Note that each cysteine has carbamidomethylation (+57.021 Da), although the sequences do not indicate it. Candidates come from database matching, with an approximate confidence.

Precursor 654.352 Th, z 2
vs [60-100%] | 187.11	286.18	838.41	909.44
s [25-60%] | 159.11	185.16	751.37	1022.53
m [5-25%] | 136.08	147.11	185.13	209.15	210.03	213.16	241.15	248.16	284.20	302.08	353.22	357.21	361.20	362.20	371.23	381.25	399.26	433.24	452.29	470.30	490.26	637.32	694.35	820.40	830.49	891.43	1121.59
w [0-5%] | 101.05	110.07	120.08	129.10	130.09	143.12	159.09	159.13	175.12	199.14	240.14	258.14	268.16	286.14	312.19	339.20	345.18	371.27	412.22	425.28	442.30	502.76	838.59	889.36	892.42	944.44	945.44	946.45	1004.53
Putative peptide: SVVLASGGFGANTK
Reliability: 99%
Mods: none
Explained intensity: 86%
Cleavages seen: 12 of 13
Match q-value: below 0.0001
Order not fixed by the main ion series: S1-V2
Peak identities:
ion	m/z
y1	147.11
y2	248.16
y3	362.20
y4	433.24
y5	490.26
y6	637.32
y7	694.35
y8	751.37
y9	838.41
y10	909.44
y11	1022.53
y12	1121.59
b2	187.11
b3	286.18
b4	399.26
b5	470.30
y1-H2O	129.10
y1-NH3	130.09
y3-NH3	345.18
y9-H2O	820.40
y10-H2O	891.43
y10-NH3	892.42
y11-H2O^2	502.76
b3-H2O	268.16
b4-H2O	381.25
b5-H2O	452.29
a2	159.11
a5	442.30
internal-LA	185.13
internal-VL-CO	185.16
internal-VV	199.14
internal-VL	213.16
internal-VLA	284.20
internal-VLAS	371.23
immonium F	120.08

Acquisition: Peptides were produced with trypsin as the protease. For these measurements the instrument was Q Exactive HF and fragmentation was done by HCD.